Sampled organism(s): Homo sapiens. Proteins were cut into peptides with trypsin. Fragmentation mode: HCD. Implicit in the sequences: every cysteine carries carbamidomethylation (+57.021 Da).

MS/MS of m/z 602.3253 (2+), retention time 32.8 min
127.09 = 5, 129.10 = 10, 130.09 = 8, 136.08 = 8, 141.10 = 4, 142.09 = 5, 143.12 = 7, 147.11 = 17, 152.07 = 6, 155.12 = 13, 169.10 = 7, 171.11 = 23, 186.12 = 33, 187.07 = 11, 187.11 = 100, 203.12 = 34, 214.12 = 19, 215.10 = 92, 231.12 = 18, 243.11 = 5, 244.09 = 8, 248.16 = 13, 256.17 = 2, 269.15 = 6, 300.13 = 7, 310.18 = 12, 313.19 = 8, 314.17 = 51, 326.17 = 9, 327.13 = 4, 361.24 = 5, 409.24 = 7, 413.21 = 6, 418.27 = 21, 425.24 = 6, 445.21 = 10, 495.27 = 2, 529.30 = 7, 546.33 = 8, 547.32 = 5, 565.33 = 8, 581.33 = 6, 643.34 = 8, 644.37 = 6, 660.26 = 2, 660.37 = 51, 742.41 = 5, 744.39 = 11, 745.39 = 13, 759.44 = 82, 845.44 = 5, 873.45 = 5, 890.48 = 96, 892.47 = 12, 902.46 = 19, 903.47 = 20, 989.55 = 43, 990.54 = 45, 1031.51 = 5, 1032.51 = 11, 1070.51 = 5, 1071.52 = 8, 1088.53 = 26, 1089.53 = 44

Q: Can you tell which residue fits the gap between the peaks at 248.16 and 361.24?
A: The peaks are 113.08 apart, matching leucine or isoleucine (L/I) with residue mass 113.08.

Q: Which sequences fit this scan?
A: N[Deamidated]VVMVNQGLTK 99%

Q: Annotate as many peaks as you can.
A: a2 = 187.11, y8 = 890.48, b2 = 215.10, y7 = 759.44, y6 = 660.37, b3 = 314.17, y9 = 989.55, internal VM-28 = 203.12, internal VN-28 = 186.12, internal GL = 171.11, y4 = 418.27, internal VN = 214.12, internal VM = 231.12, y1 = 147.11, y2 = 248.16, y1-18 = 129.10, b4 = 445.21, y1-17 = 130.09, y6-17 = 643.34, y5 = 546.33, internal GL-28 = 143.12, y5-17 = 529.30, internal NQGL = 413.21, y3 = 361.24, internal NQ = 243.11, y8-17 = 873.45, y7-17 = 742.41